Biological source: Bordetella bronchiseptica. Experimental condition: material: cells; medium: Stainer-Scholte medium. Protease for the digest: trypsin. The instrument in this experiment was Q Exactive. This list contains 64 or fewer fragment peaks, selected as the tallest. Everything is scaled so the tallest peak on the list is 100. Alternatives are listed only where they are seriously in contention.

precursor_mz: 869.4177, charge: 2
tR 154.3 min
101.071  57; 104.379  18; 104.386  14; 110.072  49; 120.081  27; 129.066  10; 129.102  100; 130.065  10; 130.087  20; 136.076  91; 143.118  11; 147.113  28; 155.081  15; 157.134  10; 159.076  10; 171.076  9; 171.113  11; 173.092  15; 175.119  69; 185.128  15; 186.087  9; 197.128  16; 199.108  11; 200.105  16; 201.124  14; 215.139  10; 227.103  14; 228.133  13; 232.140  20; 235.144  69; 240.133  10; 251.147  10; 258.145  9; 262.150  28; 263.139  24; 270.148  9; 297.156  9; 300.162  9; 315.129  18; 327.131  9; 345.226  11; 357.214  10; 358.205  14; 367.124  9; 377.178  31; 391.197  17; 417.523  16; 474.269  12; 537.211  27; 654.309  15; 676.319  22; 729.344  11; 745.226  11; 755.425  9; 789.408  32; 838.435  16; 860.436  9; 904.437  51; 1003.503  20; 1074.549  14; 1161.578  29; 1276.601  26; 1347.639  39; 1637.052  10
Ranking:
  YVQADSAVDISDEIGR (high, 99%)
Formula: C73H116N20O29
Monoisotopic mass: 1736.8217 Da
Cleavages seen: 13 of 15
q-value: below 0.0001
Organism: Bordetella bronchiseptica
Measured neutral mass: 1736.821 Da
Residues whose order the peaks leave open: Y1-V2, S11-D12
Assigned peaks:
101.071 Imm-Q
136.076 Imm-Y
143.118 AV-CO internal
159.076 SA internal
171.113 AV internal
175.119 y1
200.105 QA internal
201.124 IS internal
228.133 VQ internal
232.140 y2
235.144 a2
240.133 SAV-H2O internal
258.145 SAV internal
263.139 b2
315.129 QAD internal
345.226 y3
391.197 b3
474.269 y4
676.319 y6
729.344 y14-H2O++
789.408 y7
904.437 y8
1003.503 y9
1074.549 y10
1161.578 y11
1276.601 y12
1347.639 y13